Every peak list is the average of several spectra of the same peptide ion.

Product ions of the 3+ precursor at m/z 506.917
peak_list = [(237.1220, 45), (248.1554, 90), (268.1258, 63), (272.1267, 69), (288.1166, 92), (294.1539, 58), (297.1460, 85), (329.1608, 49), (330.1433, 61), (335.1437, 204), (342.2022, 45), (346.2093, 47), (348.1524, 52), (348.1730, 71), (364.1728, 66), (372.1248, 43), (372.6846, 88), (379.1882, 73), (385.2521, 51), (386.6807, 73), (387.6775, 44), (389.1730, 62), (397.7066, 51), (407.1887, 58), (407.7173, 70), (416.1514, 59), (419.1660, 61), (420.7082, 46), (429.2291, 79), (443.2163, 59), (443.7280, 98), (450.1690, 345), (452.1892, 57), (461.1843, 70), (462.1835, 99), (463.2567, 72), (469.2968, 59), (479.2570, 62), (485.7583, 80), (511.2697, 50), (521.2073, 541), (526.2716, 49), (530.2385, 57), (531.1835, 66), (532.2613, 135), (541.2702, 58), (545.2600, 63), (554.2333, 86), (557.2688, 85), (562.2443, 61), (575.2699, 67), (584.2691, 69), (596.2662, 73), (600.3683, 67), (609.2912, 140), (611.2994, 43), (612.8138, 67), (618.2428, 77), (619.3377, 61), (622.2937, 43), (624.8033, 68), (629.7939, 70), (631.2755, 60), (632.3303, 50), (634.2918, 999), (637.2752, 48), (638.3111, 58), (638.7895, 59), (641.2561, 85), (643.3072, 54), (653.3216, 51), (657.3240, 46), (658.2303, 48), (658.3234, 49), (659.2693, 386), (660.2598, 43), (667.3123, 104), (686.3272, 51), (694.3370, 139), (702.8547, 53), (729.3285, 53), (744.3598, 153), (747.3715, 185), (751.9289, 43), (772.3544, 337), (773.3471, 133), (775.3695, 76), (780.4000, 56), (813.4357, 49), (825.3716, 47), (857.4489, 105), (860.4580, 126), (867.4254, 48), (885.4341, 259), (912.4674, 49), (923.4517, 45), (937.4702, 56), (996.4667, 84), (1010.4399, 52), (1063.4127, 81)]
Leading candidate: DKYHDLLLADC(cam)R
Probability correct: 0.99
Formula: C65H103N19O21S | Cleavages seen: 8 of 11
Assigned peaks: y2 335.14, y3 450.17, y4 521.21, y5 634.29, y6 747.37, y7 860.46, y10++ 638.31, b3 407.19, b5 659.27, b5++ 330.14, b6 772.35, b6++ 386.68, b7 885.43, b7++ 443.22, y10-NH3++ 629.79, b3-H2O 389.17, b5-H2O 641.26, b7-H2O 867.43, b9-H2O++ 526.27, a3 379.19, a5 631.28, a6 744.36, a7 857.45, internal DLL 342.20, internal YHD 416.15, internal HDLL 479.26, b6 M+1 773.35

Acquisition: Organism of origin: Zea mays. The method of fragmentation was CID.